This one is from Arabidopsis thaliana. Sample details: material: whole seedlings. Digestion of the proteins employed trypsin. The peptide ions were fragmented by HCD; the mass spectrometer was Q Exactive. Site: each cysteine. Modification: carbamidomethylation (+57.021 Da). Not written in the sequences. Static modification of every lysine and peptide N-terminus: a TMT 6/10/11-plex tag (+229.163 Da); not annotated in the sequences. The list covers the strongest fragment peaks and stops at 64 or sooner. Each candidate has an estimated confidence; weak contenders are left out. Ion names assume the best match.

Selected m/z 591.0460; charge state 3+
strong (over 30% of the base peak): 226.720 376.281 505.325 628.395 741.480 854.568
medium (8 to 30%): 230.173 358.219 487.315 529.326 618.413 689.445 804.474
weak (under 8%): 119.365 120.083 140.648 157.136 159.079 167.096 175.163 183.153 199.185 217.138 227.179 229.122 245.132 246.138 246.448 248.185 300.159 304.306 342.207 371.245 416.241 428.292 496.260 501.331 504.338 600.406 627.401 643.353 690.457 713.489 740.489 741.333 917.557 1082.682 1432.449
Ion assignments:
741.480: b_5
628.395: b_4
505.325: y_2
376.281: y_1
854.568: b_6
529.326: b_3
618.413: y_3
804.474: y_5
230.173: cleaved tag
689.445: y_4
487.315: y_2-H2O
690.457: y_4 M+1
229.122: ID internal
600.406: y_3-H2O
1082.682: b_8
342.207: LID internal
199.185: LL-CO internal
501.331: a_3
713.489: a_5
300.159: IDA internal
917.557: y_6
227.179: LL internal
416.241: b_2
Rank 1: EGLVLLIDAIEK (0.99)
Elemental formula: C76[13C]8H145N15[15N]2O23
Explained intensity: 81%
Cleavages seen: 10 of 11
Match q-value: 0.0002